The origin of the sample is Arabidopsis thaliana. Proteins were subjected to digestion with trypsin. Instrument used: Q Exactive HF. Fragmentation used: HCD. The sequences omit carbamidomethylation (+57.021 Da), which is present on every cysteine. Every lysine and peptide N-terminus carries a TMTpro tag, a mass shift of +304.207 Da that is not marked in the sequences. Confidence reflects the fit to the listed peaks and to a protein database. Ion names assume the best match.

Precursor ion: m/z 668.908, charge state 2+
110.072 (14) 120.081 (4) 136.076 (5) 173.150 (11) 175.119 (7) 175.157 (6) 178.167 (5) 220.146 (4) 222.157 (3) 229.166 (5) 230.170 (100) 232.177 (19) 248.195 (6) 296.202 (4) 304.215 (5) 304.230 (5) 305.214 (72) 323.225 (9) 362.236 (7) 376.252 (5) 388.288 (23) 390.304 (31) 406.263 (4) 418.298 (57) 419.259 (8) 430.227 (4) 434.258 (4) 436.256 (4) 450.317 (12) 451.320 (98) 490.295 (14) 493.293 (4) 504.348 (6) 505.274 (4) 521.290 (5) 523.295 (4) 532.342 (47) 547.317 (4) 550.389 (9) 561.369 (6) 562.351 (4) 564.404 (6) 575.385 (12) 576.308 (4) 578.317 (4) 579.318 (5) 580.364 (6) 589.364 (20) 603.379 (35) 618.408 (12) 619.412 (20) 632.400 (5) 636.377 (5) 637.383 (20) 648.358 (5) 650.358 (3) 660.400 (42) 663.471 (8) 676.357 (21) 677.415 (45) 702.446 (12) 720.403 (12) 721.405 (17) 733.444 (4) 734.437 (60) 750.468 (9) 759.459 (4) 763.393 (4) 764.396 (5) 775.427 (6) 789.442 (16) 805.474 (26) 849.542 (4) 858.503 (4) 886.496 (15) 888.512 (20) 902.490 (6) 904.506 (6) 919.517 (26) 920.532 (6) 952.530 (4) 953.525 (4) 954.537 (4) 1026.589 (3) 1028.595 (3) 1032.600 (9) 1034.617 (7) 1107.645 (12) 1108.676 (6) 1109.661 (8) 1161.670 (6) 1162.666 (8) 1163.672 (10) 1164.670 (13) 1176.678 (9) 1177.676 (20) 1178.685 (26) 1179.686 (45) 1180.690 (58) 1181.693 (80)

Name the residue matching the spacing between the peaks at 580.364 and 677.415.
With a residue mass of 97.053, proline (P) matches the gap of 97.051.

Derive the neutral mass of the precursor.
The neutral mass is 1335.801 Da, from (m/z − 1.00728) × 2.

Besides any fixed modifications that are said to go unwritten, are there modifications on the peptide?
The answer is no.

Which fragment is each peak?
451.320 → y1
580.364 → y2
677.415 → y3
734.437 → y4
805.474 → y5
919.517 → y6
418.298 → b1
532.342 → b2
603.379 → b3
660.400 → b4
886.496 → b6
562.351 → y2-18
902.490 → y6-17
390.304 → a1
504.348 → a2
575.385 → a3
858.503 → a6
305.214 → tag ion

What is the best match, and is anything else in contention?
LNAGPEK, very strong, 99%